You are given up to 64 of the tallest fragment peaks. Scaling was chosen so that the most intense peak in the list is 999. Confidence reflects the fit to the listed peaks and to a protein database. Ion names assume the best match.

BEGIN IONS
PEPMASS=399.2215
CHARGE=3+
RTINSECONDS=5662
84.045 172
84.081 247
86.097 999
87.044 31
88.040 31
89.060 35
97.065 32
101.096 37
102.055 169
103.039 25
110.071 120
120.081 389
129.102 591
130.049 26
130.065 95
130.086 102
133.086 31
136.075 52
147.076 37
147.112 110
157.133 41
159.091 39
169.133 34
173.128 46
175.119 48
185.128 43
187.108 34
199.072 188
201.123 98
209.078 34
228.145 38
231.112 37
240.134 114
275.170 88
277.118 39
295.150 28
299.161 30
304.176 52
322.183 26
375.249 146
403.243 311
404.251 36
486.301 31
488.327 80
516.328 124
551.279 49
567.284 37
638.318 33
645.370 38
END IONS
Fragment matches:
147.076,y1
275.170,y2
551.279,y4
304.176,b2
403.243,b3
516.328,b4
645.370,b5
130.049,y1-NH3
375.249,a3
277.118,int(EF)
84.045,imm E-H2O
84.081,imm K-NH3
86.097,imm L/I
102.055,imm E
120.081,imm F
Putative IDs:
1) RFVLEFEKQ, probability 98%
Elemental formula: C56H86N14O15
Calculated mass: 1194.6397 Da
Precursor mass error: +2.5 ppm
Intensity explained: 55%
Protein match: Exocyst complex component SEC6 (SEC6, P32844)
Position in protein: 797-805
Species: Saccharomyces cerevisiae
Order not shown by the fragments: R1-F2, F6-E7

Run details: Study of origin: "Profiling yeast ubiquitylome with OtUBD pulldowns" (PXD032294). The sample was sourced from Saccharomyces cerevisiae. The sample: material: whole cell lysate, affinity pulldown eluate; medium: YPD; time: mid-exponential phase. Protease used: trypsin. Instrument | Q Exactive.